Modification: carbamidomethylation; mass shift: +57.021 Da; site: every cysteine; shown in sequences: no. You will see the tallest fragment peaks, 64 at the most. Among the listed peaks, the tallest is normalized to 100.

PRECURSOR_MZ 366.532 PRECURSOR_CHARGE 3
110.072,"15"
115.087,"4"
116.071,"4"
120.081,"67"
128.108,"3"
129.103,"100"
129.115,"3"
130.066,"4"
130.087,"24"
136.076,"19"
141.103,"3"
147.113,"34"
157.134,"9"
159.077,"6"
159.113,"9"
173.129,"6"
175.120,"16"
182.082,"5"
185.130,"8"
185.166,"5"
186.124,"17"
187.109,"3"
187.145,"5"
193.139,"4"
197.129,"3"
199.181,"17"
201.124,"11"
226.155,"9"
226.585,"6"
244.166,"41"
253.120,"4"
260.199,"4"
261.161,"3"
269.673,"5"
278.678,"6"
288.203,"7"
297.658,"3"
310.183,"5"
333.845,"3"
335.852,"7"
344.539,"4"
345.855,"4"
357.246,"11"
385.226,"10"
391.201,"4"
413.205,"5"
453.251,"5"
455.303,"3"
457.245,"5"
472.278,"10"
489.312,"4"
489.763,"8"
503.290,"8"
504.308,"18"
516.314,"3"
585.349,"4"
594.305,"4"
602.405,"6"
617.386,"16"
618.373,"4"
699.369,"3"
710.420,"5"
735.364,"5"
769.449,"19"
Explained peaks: 147.113 = y1+ +K | 457.245 = y3+ +FY | 594.305 = y4+ +H | 297.658 = y4++ | 391.201 = b3+ +FKD | 129.103 = y1-H2O+ | 130.087 = y1-NH3+ | 110.072 = H immonium | 120.081 = F immonium | 136.076 = Y immonium
Proposed peptide: FKDIHFYK, 98%
Intensity explained: 41%
Bonds covered: 4 of 7
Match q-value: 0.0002
Observed mass: 1096.574 Da
Order taken from the database: F1-D3, F6-Y7

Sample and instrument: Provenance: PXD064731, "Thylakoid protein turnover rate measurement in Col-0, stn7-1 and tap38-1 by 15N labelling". The sample originates from Arabidopsis thaliana. The sample: strain: Col-0; genotype: wild type; treatment: 15N metabolic labelling. Digestion was done with trypsin. Spectra were recorded on Orbitrap Exploris 240 using HCD fragmentation.